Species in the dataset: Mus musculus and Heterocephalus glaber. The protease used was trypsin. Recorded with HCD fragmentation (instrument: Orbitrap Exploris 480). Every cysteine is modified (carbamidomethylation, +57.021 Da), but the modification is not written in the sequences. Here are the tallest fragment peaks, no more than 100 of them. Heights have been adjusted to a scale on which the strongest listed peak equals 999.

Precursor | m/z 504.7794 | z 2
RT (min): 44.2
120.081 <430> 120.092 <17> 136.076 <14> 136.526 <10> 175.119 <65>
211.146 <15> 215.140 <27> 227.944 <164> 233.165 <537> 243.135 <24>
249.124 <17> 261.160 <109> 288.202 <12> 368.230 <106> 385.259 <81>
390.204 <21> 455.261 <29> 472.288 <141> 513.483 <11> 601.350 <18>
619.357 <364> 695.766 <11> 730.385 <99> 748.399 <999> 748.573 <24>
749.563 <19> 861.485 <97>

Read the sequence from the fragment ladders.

Precursor m/z 504.7794, charge 2+, neutral mass 1007.544 Da.

Here is the y series, read from the C-terminus and starting from water plus a proton (19.018):
y1 175.119: +156.101 = R
y2 288.202: +113.083 = L/I
y3 385.259: +97.057 = P
y4 472.288: +87.029 = S
y5 619.357: +147.069 = F
y6 748.399: +129.042 = E
y7 861.485: +113.086 = L/I
MH+ - last y ion: 147.07 = F

b ladder, read from the N-terminal end, beginning with a proton (1.007):
b2 261.160: +260.153 = a gap that fits F + L/I (order open)
b3 390.204: +129.044 = E

The match is FIEFSPLR (calculated mass 1007.544 Da). These steps cannot tell L from I.

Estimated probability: 0.99
Peak annotations: {"175.12": "y1", "288.20": "y2", "385.26": "y3", "472.29": "y4", "619.36": "y5", "748.40": "y6", "861.49": "y7", "261.16": "b2", "390.20": "b3", "368.23": "y3-NH3", "455.26": "y4-NH3", "601.35": "y5-H2O", "730.39": "y6-H2O", "233.17": "a2", "211.15": "internal PL", "215.14": "internal IE-CO", "243.14": "internal IE", "120.08": "imm F"}